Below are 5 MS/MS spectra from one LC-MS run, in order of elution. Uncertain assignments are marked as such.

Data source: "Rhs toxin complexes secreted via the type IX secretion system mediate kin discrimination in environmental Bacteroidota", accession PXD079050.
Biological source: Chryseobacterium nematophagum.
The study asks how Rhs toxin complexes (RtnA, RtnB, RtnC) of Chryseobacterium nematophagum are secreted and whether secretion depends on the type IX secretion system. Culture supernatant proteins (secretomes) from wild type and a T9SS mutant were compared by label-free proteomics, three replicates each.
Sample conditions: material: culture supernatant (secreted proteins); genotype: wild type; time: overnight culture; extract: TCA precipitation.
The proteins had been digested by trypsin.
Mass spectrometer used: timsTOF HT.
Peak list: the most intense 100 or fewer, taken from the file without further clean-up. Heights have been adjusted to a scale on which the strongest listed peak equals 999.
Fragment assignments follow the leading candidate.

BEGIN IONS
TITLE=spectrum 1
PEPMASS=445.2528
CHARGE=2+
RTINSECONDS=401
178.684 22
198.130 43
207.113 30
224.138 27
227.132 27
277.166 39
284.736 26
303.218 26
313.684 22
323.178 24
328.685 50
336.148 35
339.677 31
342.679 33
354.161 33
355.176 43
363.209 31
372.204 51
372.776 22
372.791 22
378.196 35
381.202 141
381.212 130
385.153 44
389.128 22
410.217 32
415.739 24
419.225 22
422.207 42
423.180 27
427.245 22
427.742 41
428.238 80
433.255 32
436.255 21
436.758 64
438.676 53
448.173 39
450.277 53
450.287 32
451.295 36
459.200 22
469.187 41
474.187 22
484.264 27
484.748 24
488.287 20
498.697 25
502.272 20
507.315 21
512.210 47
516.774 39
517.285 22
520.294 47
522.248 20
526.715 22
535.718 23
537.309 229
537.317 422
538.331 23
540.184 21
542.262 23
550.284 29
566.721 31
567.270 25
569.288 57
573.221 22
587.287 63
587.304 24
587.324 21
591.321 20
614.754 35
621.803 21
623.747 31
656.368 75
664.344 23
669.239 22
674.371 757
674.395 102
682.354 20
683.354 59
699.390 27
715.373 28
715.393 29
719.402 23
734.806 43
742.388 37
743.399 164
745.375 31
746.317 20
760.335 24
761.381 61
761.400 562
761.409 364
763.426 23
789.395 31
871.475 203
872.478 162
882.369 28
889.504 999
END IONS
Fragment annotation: nothing assigned
Proposed sequence: unassigned

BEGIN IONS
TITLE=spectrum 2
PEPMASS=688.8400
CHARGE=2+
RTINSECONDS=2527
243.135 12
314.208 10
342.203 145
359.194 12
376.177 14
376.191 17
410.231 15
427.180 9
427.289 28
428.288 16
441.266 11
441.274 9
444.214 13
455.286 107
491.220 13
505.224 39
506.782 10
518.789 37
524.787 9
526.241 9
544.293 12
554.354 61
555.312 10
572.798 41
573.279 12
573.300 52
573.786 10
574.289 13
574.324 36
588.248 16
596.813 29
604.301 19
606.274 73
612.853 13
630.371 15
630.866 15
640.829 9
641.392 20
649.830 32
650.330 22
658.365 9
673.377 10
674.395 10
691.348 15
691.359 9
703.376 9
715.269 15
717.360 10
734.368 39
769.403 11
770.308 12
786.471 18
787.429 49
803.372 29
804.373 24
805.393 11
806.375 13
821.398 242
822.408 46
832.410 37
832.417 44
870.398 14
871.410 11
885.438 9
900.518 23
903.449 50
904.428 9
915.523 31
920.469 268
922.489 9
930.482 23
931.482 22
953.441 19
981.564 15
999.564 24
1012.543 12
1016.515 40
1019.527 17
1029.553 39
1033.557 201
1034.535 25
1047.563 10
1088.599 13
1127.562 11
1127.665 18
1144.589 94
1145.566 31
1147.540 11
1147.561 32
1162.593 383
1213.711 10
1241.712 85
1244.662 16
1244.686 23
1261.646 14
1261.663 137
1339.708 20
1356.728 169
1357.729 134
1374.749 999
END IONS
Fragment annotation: nothing assigned
Proposed sequence: none found
A peptide near this m/z would explain some peaks: NIESVEVIDGSGR, charge 2, m/z 687.85; its peaks: y4 at 376.191, y5 at 491.220, y6 at 604.301, y7 at 703.376, y8 at 832.417, y9 at 931.482, y11 at 1147.561

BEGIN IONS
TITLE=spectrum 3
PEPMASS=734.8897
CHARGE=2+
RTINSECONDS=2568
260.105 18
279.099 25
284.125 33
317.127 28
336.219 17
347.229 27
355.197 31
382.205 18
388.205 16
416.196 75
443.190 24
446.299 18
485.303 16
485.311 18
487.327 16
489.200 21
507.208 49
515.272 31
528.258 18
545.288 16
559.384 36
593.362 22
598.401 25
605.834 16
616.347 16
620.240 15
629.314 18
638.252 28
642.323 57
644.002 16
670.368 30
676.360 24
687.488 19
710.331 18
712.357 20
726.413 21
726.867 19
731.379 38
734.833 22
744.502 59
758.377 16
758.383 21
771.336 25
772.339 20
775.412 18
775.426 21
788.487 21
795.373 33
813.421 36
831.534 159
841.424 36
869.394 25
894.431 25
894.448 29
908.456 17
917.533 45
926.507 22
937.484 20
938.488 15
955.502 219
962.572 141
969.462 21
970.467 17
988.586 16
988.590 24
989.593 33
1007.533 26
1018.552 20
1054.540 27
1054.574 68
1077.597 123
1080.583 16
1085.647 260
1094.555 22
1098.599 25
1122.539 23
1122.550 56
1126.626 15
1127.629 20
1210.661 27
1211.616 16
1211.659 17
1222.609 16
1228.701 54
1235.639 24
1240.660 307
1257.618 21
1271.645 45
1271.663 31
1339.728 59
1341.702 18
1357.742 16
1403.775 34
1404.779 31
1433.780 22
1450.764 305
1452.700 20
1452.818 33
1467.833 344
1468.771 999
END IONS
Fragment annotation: nothing assigned
Proposed sequence: no peptide assigned

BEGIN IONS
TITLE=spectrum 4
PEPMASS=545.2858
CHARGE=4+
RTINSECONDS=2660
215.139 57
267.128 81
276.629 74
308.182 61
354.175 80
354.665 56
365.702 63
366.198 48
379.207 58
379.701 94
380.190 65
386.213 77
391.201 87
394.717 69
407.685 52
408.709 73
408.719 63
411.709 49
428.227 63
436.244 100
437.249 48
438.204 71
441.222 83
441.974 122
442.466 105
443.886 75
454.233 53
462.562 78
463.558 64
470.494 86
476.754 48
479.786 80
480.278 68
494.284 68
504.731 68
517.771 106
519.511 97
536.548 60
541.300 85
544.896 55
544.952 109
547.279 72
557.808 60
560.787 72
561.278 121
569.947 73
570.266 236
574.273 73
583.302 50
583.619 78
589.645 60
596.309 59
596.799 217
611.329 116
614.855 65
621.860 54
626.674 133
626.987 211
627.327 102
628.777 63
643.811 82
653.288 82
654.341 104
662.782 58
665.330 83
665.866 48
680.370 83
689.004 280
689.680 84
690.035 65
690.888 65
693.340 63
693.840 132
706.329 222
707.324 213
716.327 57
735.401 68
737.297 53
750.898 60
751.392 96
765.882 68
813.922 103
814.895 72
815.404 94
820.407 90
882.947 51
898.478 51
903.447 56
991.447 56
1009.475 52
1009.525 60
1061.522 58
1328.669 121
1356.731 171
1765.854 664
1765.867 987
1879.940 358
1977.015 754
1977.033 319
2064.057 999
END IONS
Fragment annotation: nothing assigned
Proposed sequence: unidentified

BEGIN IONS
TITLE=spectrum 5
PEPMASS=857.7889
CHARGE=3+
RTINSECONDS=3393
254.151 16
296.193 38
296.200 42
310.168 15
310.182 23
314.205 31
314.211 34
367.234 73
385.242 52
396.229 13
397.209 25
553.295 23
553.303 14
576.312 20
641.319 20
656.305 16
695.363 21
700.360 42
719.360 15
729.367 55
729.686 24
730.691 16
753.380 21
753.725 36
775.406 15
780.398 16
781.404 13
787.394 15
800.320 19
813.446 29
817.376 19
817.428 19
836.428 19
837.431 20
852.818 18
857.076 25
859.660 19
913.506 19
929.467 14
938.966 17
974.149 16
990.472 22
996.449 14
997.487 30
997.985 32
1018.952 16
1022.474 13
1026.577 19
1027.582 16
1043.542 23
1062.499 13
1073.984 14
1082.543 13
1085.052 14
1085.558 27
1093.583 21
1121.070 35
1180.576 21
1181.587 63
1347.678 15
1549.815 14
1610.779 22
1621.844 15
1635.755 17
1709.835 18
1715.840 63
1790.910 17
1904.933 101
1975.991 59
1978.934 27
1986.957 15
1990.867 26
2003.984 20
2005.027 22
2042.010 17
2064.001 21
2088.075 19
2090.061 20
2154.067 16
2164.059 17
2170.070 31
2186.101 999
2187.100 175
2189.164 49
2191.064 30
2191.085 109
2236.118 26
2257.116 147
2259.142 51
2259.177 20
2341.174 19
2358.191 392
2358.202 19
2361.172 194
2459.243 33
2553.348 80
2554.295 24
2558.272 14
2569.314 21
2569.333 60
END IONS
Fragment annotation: nothing assigned
Proposed sequence: unidentified
A peptide near this m/z would explain some peaks: LVTAPLANGTFNTQDLTLFKDYK, charge 3, m/z 857.45; its peaks: b3 at 314.205, b4 at 385.242, y4 at 553.295, y6 at 813.446, y8 at 1027.582, y16 at 1904.933, y19 at 2186.101, y21 at 2358.202